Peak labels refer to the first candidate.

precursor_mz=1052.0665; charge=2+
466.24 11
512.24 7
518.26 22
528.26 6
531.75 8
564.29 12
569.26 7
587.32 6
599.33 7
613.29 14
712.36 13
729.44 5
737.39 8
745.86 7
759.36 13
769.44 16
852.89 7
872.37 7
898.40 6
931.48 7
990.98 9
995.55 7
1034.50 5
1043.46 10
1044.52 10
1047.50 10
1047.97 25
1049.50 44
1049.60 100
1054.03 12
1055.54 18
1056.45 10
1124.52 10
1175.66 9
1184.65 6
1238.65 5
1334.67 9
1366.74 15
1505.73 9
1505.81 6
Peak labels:
466.24 y3
737.39 y6
1334.67 y11
931.48 y16²⁺
599.33 b5
769.44 b7
1366.74 b12
Sequences that fit: {"LKEVEAVC(+57.02)NPIITAVYQR": "strong"}
Mods: carbamidomethylation on C8 | Chemical formula: C93H155N25O28S | Mass error: -0.5 ppm | Bond coverage: 5 of 17 | Neutral mass: 2102.118 Da | Order taken from the database: L1-K2, E3-E5, A6-V7, C8-I12, T13-V15, Y16-R18

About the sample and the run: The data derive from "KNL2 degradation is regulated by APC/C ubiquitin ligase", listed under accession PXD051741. The sample was taken from Arabidopsis thaliana. Sample conditions: extract: IgG bead affinity purification, in-gel tryptic digest. The digestion used trypsin. Instrument = maXis.